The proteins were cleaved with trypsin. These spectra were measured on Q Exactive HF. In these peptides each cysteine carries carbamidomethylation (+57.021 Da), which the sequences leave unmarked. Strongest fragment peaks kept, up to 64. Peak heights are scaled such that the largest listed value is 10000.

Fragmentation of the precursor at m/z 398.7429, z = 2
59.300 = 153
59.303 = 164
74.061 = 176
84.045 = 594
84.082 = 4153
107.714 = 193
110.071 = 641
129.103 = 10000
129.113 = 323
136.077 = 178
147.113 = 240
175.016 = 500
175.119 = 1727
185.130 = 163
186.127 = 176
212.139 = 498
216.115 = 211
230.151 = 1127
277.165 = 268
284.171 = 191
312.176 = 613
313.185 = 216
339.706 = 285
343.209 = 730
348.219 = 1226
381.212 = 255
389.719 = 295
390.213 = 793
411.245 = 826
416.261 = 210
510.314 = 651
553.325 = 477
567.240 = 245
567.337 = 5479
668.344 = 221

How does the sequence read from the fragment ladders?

The neutral mass calculated from the precursor m/z 398.7429 and charge 2+ is 795.471 Da.

The y series goes from the C-terminus, and its starting value is water plus a proton (19.018):
y1 175.119: +156.101 = R
y2 312.176: +137.057 = H
y3 411.245: +99.069 = V
y4 510.314: +99.069 = V
y5 567.337: +57.023 = G
End of the y ladder to MH+: 229.14 = tentatively K + T, order unknown

Result: [229.14]GVVHR, incomplete where a mass is shown.

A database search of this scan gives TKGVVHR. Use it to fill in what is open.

TK weighs 229.143, for the gap of 229.14.
Calculated mass 795.472 Da; observed 795.471 Da.

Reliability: near certain
Marked peaks: 567.337 y5 | 84.082 immonium K-NH3 | 175.119 y1 | 348.219 y6²⁺ | 230.151 b2 | 411.245 y3 | 510.314 y4 | 110.071 immonium H | 312.176 y2 | 212.139 b2-H2O | 129.113 immonium R | 339.706 y6-NH3²⁺ | 284.171 y5²⁺ | 74.061 a1